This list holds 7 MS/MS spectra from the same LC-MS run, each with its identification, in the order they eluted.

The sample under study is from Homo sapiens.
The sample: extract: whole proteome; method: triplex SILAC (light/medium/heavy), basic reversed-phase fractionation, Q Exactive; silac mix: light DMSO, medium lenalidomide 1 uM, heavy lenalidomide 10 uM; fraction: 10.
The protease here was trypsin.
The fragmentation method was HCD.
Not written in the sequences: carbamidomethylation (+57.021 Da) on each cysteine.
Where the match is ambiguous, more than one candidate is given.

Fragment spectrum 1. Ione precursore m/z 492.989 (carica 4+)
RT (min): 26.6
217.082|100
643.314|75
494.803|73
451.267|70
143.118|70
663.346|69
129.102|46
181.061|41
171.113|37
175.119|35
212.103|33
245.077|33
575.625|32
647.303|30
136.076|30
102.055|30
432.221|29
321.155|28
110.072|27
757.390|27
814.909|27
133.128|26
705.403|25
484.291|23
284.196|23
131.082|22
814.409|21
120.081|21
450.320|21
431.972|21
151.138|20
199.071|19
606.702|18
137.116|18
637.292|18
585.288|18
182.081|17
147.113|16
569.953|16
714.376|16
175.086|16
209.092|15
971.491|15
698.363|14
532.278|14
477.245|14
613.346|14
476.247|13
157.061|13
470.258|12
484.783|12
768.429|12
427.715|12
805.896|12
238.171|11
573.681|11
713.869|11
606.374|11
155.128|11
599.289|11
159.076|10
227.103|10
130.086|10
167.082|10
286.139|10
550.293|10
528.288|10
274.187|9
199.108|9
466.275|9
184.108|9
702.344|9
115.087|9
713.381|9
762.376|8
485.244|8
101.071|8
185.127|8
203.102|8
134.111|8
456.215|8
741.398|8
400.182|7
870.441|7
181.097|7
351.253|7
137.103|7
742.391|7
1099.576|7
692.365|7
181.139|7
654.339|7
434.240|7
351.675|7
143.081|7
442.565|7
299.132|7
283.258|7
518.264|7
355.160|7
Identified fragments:
217.082,a2
663.346,y10²⁺
129.102,y1-H2O
245.077,b2
575.625,y14³⁺
136.076,immonium Y
102.055,immonium E
432.221,y14⁴⁺+i
757.390,y12²⁺
814.909,y13²⁺+i
814.409,y13²⁺
120.081,immonium F
431.972,y14⁴⁺
585.288,internal PEKTE
147.113,y1
714.376,y11²⁺+i
971.491,y7
477.245,y7-H2O²⁺
613.346,y4
476.247,y11³⁺
805.896,y13-NH3²⁺
713.869,y11²⁺
130.086,y1-NH3
286.139,internal STP
550.293,y8²⁺
466.275,y3
101.071,immonium Q
741.398,y5
400.182,internal PNST
870.441,y6
1099.576,y8
654.339,y10-H2O²⁺
442.565,y10³⁺
299.132,internal PNS
Hits:
1) DEPNSTPEKTEQFYRK: 0.99

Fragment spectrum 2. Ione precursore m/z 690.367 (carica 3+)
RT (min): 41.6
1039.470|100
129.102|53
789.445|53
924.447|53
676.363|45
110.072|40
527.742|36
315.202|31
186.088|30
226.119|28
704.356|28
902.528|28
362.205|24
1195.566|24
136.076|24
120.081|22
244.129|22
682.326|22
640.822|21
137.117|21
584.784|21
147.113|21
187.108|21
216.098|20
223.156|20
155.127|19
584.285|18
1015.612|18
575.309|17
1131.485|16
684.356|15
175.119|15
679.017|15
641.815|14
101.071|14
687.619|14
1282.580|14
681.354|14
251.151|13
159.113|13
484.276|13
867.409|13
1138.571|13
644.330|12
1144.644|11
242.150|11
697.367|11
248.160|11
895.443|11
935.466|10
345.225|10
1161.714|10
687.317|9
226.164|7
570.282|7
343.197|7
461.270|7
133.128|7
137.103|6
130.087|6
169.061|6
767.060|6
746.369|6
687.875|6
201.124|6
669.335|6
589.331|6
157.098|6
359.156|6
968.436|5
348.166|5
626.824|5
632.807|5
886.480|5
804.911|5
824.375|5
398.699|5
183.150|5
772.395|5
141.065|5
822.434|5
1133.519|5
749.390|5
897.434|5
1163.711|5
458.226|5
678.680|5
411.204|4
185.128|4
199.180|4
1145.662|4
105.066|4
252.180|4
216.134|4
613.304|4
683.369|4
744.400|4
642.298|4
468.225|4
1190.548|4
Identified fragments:
129.102,y1-H2O
789.445,y7
676.363,y6
110.072,immonium H
527.742,b9²⁺
186.088,b2
902.528,y8
362.205,y3
640.822,b11²⁺
584.784,b10²⁺+i
147.113,y1
584.285,b10²⁺
1015.612,y9
684.356,parent-H2O³⁺
101.071,immonium Q
1144.644,y10
697.367,b12²⁺
687.317,b6
461.270,y4
130.087,y1-NH3
169.061,b2-NH3
589.331,y5
804.911,b14²⁺
824.375,b7
411.204,b4-NH3
683.369,y12-NH3²⁺
Hits:
1) ANNKVCHTELLLSQVSQK: 0.99

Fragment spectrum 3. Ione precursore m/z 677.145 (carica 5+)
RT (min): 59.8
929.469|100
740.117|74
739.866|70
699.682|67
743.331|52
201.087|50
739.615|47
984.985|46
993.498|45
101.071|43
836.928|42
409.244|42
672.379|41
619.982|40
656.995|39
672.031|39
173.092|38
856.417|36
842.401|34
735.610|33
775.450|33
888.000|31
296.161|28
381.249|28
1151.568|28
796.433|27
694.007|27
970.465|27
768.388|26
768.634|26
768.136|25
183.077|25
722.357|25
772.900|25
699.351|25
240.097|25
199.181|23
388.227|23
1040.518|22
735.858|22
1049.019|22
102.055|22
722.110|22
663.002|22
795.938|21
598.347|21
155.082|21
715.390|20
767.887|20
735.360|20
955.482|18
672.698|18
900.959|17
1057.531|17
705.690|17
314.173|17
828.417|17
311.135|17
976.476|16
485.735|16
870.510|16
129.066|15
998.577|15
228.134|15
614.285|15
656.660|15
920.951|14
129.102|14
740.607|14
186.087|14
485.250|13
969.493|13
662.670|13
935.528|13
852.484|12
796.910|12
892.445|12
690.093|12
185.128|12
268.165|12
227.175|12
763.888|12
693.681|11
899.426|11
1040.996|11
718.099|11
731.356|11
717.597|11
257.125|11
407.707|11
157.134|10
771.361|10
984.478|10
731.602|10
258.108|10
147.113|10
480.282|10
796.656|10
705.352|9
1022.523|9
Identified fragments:
929.469,y15²⁺
201.087,b2
984.985,y16-NH3²⁺
993.498,y16²⁺
101.071,immonium Q
836.928,y13²⁺
409.244,b4-H2O
619.982,y15³⁺
173.092,a2
296.161,b3-H2O
1151.568,b10-H2O
183.077,b2-H2O
772.900,y12²⁺
1049.019,y17-NH3²⁺
102.055,a1
663.002,y16³⁺+i
715.390,y11²⁺
900.959,y14²⁺
1057.531,y17²⁺
705.690,y17³⁺+i
314.173,b3
828.417,y13-NH3²⁺
920.951,y15-NH3²⁺
129.102,y1-H2O
485.250,internal AQRE
662.670,y16³⁺
892.445,y14-NH3²⁺
763.888,y12-H2O²⁺
147.113,y1
480.282,b5-H2O
705.352,y17³⁺
1022.523,b9-H2O
Hits:
1) EALLAQREEEVQQGQQDLEKEREELQQK: 0.90

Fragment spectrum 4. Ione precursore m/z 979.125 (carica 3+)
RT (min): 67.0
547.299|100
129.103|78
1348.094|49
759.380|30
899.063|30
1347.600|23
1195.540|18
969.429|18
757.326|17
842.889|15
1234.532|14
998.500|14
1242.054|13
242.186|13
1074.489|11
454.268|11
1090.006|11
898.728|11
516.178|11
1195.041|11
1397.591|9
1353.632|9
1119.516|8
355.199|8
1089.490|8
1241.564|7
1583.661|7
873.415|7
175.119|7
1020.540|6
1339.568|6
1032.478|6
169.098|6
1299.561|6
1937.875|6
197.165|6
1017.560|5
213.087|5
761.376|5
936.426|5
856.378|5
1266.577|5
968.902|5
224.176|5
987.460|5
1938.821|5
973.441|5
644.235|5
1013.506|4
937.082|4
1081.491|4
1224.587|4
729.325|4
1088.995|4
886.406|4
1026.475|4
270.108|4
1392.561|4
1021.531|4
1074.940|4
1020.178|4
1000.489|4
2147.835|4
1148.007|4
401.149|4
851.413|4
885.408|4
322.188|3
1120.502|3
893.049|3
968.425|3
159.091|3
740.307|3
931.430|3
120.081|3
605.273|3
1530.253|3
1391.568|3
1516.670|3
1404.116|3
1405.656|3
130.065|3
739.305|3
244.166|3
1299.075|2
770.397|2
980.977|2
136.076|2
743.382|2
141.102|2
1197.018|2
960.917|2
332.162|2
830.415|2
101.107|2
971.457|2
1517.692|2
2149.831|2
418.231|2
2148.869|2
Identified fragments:
547.299,y4
1348.094,y22²⁺+i
759.380,y6
899.063,y22³⁺+i
1347.600,y22²⁺
1195.540,b20²⁺+i
969.429,y15²⁺
842.889,b14-NH3²⁺
1234.532,y10
998.500,b9
242.186,b2
1074.489,y9
454.268,b4
1090.006,y17²⁺
898.728,y22³⁺
516.178,internal PDGMD
1195.041,b20²⁺
1397.591,y11
355.199,internal PEK
1089.490,b18²⁺+i
1241.564,y20²⁺
1583.661,y12
873.415,y7
175.119,y1
1937.875,y15
213.087,internal PD
761.376,b13-NH3²⁺
936.426,y23³⁺
856.378,y13²⁺
224.176,b2-H2O
987.460,y8
973.441,parent-NH3³⁺
644.235,internal PDGMDQ
1081.491,y17-NH3²⁺
1224.587,b11
1088.995,b18²⁺
270.108,internal PDG
401.149,internal PDGM
851.413,b14²⁺
885.408,b8
322.188,y2
159.091,immonium W
931.430,b15²⁺
120.081,immonium F
1404.116,y23²⁺
1299.075,y21²⁺
136.076,immonium Y
960.917,y15-NH3²⁺
101.107,a1
Hits:
1) KLPDGMDQLPEKWYCSNNPDPQFR: 0.99

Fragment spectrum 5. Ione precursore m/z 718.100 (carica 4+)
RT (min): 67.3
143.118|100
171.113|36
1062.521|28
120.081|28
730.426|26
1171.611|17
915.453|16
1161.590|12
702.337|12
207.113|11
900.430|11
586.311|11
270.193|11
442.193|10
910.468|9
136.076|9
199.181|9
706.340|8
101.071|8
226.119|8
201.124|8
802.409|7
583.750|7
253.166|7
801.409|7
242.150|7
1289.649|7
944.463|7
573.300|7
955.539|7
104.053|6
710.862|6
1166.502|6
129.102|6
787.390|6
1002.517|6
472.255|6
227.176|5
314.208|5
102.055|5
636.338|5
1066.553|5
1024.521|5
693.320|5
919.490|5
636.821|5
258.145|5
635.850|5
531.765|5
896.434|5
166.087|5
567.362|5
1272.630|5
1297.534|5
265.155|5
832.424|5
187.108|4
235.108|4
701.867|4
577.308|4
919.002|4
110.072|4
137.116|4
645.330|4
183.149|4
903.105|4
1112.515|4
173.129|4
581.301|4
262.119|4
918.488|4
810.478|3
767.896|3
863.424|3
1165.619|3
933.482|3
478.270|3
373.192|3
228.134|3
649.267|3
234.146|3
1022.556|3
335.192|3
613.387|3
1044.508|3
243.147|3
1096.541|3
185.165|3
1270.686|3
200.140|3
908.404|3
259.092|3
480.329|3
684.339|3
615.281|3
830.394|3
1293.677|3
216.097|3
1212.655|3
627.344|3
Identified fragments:
143.118,a2
171.113,b2
1062.521,y9
120.081,immonium F
915.453,y8
1161.590,y10
702.337,y6
207.113,internal SF-CO
900.430,y23³⁺
101.071,immonium Q
802.409,y7+i
801.409,y7
242.150,internal LQ
1289.649,y11
573.300,y5
104.053,immonium M
129.102,y1-H2O
472.255,y4
102.055,immonium E
636.821,y11-NH3²⁺
258.145,b3
531.765,y9²⁺
896.434,y15²⁺
1272.630,y11-NH3
187.108,internal VS
235.108,internal SF
701.867,y12²⁺
110.072,immonium H
645.330,y11²⁺
581.301,y10²⁺
262.119,internal FN
863.424,b8
373.192,internal MLQ
228.134,internal QV
234.146,y2
335.192,y3
1044.508,y9-H2O
243.147,internal NK
200.140,internal QV-CO
259.092,internal EE
216.097,internal SQ
Hits:
1) AVSFNKSESQEEMLQVFNVETHTSK: 0.99

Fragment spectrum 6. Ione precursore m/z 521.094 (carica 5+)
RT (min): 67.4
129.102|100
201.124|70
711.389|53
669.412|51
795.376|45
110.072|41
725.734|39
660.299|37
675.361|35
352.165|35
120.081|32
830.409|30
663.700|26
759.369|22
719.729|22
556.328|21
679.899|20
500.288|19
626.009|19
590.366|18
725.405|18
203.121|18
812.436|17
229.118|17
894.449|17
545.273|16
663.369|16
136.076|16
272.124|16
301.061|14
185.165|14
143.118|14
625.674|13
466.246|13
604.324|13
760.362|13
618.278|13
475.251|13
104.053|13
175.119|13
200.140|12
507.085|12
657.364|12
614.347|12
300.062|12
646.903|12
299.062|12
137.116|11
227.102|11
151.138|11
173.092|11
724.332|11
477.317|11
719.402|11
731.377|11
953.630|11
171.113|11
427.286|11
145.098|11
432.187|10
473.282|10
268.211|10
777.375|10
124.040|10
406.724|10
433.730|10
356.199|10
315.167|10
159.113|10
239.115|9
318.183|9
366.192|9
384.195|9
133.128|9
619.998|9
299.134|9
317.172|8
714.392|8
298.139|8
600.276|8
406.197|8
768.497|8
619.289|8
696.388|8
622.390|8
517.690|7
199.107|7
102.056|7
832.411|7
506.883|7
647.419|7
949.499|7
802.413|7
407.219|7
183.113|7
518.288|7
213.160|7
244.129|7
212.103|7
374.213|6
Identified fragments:
711.389,y6
110.072,immonium H
725.734,y19³⁺+i
663.700,b18³⁺+i
626.009,y16³⁺+i
725.405,y19³⁺
812.436,y7
663.369,b18³⁺
625.674,y16³⁺
466.246,y8-H2O²⁺
475.251,y8²⁺
104.053,immonium M
175.119,y1
200.140,b2
507.085,y22⁵⁺+i
614.347,b6
406.724,y7²⁺
356.199,y6²⁺
315.167,b3
317.172,y8³⁺
298.139,b3-NH3
696.388,y18³⁺
517.690,parent-NH3⁵⁺
506.883,y22⁵⁺
949.499,y8
183.113,b2-NH3
Hits:
1) AKDLSVLMDRLPSLLHTPSSHKR: 0.99

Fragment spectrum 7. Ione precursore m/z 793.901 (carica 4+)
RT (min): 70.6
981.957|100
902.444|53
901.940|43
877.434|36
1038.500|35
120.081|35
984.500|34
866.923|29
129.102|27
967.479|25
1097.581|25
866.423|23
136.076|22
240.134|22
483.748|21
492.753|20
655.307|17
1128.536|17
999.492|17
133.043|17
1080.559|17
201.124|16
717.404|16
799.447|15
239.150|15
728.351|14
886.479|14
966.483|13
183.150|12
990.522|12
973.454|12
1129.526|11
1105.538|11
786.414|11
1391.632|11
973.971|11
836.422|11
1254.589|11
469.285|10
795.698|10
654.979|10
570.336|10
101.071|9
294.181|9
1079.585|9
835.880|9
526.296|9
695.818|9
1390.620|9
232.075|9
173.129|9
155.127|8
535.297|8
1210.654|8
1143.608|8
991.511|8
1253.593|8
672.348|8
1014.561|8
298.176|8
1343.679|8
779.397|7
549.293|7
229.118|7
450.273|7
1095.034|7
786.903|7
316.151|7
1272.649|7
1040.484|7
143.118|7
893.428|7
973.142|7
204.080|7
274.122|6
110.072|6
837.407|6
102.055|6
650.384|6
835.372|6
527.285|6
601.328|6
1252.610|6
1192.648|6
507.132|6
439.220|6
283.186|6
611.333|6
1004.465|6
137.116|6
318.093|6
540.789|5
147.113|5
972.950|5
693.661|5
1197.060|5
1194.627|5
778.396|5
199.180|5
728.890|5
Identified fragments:
981.957,y17²⁺
902.444,y16²⁺+i
901.940,y16²⁺
1038.500,y18²⁺
120.081,immonium F
984.500,b9
866.923,y15²⁺+i
129.102,y1-H2O
967.479,b9-NH3
1097.581,b10
866.423,y15²⁺
240.134,b2-NH3
483.748,b9-H2O²⁺
492.753,b9²⁺
133.043,immonium C(cam)
1080.559,b10-NH3
201.124,internal IS
799.447,y7
239.150,b2-H2O
886.479,y8
966.483,b9-H2O
973.454,y17-NH3²⁺
786.414,y14²⁺
654.979,y17³⁺
101.071,a1
294.181,y2
1079.585,b10-H2O
232.075,internal CA
173.129,internal IS-CO
1210.654,b11
1143.608,y10
1253.593,y22²⁺
672.348,y12²⁺
1014.561,y9
298.176,internal PIS
1343.679,y12
549.293,b10²⁺
229.118,internal ID
450.273,b4-NH3
1095.034,y19²⁺
316.151,internal SID
1272.649,y11
893.428,y16-NH3²⁺
204.080,internal CA-CO
274.122,internal LC
110.072,immonium H
102.055,immonium E
650.384,b6-NH3
1192.648,b11-H2O
507.132,internal CACD
318.093,internal DSD
540.789,b10-NH3²⁺
147.113,y1
972.950,y17-H2O²⁺
728.890,y13²⁺
Hits:
1) QKPISIDSDLLCACDLAEEKSPSHAIFK: 0.99